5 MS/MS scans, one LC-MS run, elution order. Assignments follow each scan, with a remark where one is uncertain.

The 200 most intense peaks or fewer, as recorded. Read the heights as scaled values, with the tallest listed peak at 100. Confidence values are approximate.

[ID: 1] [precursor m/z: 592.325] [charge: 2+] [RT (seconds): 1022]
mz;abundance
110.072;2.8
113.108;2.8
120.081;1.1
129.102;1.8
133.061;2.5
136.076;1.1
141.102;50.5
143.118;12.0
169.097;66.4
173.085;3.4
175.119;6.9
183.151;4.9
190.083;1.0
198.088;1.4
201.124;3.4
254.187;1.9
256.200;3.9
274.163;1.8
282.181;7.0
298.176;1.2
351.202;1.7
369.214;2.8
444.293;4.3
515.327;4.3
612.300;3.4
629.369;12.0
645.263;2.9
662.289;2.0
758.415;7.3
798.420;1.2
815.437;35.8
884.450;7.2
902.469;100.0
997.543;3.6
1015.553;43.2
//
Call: (+26)-AAISGENAGLVR - 0.75
Annotated peaks: 141.102 -> a2 | 169.097 -> b2 | 175.119 -> y1 | 201.124 -> internal IS | 254.187 -> a3 | 282.181 -> b3 | 351.202 -> b4-18 | 369.214 -> b4 | 444.293 -> y4 | 515.327 -> y5 | 629.369 -> y6 | 758.415 -> y7 | 815.437 -> y8 | 902.469 -> y9 | 997.543 -> y10-18 | 1015.553 -> y10

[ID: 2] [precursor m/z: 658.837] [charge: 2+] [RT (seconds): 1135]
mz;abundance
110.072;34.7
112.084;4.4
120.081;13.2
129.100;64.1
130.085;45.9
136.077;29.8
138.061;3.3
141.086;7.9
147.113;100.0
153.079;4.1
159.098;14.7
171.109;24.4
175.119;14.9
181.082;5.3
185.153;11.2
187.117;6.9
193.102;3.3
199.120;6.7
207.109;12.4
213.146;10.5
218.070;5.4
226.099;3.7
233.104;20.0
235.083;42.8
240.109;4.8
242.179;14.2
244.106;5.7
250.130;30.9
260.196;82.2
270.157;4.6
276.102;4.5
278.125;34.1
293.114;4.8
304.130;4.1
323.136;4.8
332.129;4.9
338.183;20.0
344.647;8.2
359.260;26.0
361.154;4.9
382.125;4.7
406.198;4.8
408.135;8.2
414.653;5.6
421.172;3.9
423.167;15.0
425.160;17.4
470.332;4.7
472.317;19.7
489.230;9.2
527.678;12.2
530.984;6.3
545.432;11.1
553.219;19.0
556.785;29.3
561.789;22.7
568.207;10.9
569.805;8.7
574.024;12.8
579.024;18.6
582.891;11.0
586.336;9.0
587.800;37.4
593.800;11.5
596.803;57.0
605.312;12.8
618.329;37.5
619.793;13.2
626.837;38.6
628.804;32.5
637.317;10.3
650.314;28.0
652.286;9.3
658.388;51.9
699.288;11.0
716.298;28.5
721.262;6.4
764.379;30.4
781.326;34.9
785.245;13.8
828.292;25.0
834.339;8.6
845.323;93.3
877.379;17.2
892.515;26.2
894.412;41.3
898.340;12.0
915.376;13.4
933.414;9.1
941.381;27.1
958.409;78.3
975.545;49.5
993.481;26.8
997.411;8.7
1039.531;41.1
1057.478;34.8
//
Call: (+26)-NHM(ox)QYEIVIK - 0.80
Annotated peaks: 110.072 -> H immonium | 130.085 -> y1-17 | 136.077 -> Y immonium | 147.113 -> y1 | 250.130 -> a2 | 260.196 -> y2 | 276.102 -> internal M(ox)Q | 278.125 -> b2 | 293.114 -> internal YE | 406.198 -> internal YEI | 408.135 -> b3-17 | 414.653 -> b6-17^2 | 421.172 -> internal QYE | 423.167 -> b6^2 | 425.160 -> b3 | 553.219 -> b4 | 568.207 -> internal M(ox)QYE | 626.837 -> parent-64^2 | 652.286 -> b5-64 | 781.326 -> b6-64 | 828.292 -> b6-17 | 845.323 -> b6 | 892.515 -> y7 | 894.412 -> b7-64 | 941.381 -> b7-17 | 958.409 -> b7 | 975.545 -> y8-64 | 993.481 -> b8-64 | 1057.478 -> b8

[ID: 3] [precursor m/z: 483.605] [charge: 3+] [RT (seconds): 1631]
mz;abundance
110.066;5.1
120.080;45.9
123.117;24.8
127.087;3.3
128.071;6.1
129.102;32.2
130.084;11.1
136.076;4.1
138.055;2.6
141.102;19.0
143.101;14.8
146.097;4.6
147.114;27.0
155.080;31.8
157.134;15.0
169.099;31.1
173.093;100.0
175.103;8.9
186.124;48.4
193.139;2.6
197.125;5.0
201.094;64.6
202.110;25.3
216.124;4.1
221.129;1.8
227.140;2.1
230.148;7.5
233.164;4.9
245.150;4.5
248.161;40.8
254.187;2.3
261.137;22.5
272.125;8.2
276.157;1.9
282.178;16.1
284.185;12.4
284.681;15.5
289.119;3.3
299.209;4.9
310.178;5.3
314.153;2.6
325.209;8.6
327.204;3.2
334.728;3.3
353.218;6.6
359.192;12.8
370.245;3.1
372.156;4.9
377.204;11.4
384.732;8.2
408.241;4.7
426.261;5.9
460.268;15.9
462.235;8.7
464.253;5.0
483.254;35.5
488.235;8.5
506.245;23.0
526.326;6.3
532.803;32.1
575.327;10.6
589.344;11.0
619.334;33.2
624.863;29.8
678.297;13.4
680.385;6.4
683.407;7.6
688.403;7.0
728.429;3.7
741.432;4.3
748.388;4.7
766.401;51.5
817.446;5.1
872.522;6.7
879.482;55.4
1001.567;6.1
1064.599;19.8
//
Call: AEALK(cam)LFLEETK - 0.90
PTMs: carbamidomethylation on K5
Monoisotopic mass: 1447.7922 Da
Explained intensity: 50%
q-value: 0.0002
Annotated peaks: 120.080 -> F immonium | 129.102 -> y1-18 | 130.084 -> y1-17 | 147.114 -> y1 | 173.093 -> a2 | 230.148 -> y2-18 | 248.161 -> y2 | 272.125 -> b3 | 299.209 -> internal LK(cam) | 359.192 -> y3-18 | 370.245 -> internal ALK(cam) | 377.204 -> y3 | 488.235 -> y4-18 | 506.245 -> y4 | 532.803 -> y8^2 | 589.344 -> y9^2 | 619.334 -> y5 | 624.863 -> y10^2 | 680.385 -> y11-18^2 | 683.407 -> b6 | 748.388 -> y6-18 | 766.401 -> y6 | 879.482 -> y7 | 1064.599 -> y8

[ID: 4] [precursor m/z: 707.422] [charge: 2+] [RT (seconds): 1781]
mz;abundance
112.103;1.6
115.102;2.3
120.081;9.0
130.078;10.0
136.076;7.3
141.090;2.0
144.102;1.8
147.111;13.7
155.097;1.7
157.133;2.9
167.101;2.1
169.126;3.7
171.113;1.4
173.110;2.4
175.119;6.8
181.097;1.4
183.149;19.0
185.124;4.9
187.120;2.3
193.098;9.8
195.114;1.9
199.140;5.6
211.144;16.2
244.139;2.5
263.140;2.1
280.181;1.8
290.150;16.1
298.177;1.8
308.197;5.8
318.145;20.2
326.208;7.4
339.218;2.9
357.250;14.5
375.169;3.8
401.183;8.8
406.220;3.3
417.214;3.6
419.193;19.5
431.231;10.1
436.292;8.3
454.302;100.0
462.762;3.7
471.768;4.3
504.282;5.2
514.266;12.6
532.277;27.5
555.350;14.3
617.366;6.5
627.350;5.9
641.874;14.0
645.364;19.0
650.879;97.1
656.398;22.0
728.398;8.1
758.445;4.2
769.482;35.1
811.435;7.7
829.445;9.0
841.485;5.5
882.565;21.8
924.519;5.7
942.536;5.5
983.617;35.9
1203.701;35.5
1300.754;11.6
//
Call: not identified

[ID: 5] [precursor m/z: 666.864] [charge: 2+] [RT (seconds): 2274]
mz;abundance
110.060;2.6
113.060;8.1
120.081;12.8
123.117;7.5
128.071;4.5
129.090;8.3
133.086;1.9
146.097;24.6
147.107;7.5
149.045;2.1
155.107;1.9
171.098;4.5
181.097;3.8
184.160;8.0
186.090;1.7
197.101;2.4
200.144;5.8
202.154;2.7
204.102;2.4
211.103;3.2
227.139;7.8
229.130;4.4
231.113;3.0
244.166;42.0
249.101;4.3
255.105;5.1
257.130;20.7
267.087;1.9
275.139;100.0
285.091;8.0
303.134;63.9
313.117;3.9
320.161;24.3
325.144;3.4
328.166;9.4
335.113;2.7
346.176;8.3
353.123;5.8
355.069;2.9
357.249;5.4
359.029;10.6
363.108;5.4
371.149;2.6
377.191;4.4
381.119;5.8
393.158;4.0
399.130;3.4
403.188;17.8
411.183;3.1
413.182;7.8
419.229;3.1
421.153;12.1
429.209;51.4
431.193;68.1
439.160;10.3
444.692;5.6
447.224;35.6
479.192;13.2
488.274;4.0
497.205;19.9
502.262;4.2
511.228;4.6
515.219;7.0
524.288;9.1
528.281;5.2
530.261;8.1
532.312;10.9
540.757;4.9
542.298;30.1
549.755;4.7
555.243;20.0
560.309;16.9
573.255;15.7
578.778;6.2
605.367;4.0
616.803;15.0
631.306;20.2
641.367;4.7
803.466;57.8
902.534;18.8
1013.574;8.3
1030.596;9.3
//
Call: (+26)-EFQVPTFTIPK - 0.90
PTMs: an acetaldehyde adduct on the N-terminus
Monoisotopic mass: 1331.7125 Da
Explained intensity: 48%
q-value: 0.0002
Annotated peaks: 120.081 -> F immonium | 128.071 -> a1 | 227.139 -> y2-17 | 244.166 -> y2 | 275.139 -> a2 | 303.134 -> b2 | 328.166 -> internal PTF-18 | 346.176 -> internal PTF | 357.249 -> y3 | 413.182 -> b3-18 | 431.193 -> b3 | 447.224 -> internal PTFT | 530.261 -> b4 | 560.309 -> internal PTFTI | 605.367 -> y5 | 803.466 -> y7 | 902.534 -> y8 | 1013.574 -> y9-17 | 1030.596 -> y9

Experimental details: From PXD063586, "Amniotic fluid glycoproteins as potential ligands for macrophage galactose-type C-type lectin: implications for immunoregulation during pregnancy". Sampled organism(s): Homo sapiens. The study tests whether human amniotic fluid glycoproteins bind the macrophage galactose-type C-type lectin (MGL, CLEC10A), a possible immunoregulatory route during pregnancy. Amniotic fluid proteins were isolated by MGL pull-down and by the GalNAc-binding lectins WFL and VVL, and identified by LC-MS/MS. MGL-isolated proteins were also separated by gel into fractions. Protease: trypsin. Instrument used: Orbitrap Exploris 480.